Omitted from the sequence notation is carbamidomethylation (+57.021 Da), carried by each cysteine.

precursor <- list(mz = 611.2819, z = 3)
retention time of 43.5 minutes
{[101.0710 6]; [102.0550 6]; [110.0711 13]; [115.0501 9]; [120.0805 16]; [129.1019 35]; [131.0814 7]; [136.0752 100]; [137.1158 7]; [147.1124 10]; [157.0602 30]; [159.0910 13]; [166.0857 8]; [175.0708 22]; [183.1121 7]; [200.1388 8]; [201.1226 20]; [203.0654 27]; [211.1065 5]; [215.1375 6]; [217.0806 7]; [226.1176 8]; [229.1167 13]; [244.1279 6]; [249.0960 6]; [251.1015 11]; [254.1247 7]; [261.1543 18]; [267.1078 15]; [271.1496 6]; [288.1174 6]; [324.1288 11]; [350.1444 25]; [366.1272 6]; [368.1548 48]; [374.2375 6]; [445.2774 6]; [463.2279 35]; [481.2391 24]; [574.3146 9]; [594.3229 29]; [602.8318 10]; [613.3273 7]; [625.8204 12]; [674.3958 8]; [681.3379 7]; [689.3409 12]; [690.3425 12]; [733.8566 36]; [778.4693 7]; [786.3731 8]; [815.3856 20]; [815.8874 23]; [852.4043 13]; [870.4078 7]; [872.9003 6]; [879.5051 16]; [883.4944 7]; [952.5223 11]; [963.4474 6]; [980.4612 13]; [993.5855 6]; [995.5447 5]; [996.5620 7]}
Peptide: SDYSEAAKQYDEALNK
Confidence: confident, 99%
Competing matches: none found
Mods: none
Formula: C78H118N20O31
Calculated monoisotopic mass: 1830.8272 Da
Share of listed intensity explained: 47%
From protein: DNA-dependent protein kinase catalytic subunit (PRKDC, P78527)
Protein positions: 2963-2978
Fragment matches: 101.0710: imm Q, 102.0550: imm E, 129.1019: y1-H2O, 131.0814: y2^2+, 136.0752: imm Y, 147.1124: y1, 175.0708: a2, 203.0654: b2, 244.1279: y2-NH3, 261.1543: y2, 288.1174: internal SEA, 366.1272: b3, 374.2375: y3, 445.2774: y4, 574.3146: y5, 625.8204: y11^2+, 681.3379: y12-H2O^2+, 689.3409: y6, 690.3425: y12^2+, 733.8566: y13^2+, 815.3856: y14^2+, 815.8874: y14^2+ isotope, 852.4043: y7, 872.9003: y15^2+, 963.4474: y8-NH3, 980.4612: y8

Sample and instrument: Organism(s): Homo sapiens. Sample details: extract: whole proteome; method: triplex SILAC (light/medium/heavy), basic reversed-phase fractionation, Q Exactive; silac mix: light lenalidomide 1 uM, medium lenalidomide 10 uM, heavy DMSO; fraction: 14. Proteolysis: trypsin. The fragments were produced by HCD.